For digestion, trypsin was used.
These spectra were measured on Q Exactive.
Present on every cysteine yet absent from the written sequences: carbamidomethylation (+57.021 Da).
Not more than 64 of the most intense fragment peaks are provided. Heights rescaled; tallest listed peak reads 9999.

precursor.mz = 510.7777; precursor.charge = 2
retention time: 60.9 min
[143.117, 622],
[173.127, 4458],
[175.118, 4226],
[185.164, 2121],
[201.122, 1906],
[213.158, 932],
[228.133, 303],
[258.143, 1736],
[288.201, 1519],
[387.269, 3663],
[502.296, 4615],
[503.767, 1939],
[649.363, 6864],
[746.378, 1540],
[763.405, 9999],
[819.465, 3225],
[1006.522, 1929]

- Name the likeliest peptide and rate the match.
  1) SGLNFDVLR, probability 99%

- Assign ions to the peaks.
  * 763.41 = y6
* 649.36 = y5
* 502.30 = y4
* 175.12 = y1
* 387.27 = y3
* 185.16 = int. VL-CO
* 258.14 = b3
* 746.38 = y6-NH3
* 288.20 = y2
* 213.16 = int. VL
* 228.13 = int. LN

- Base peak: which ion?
  m/z 763.405 = y6; the last 6 residues (NFDVLR), charge 1+.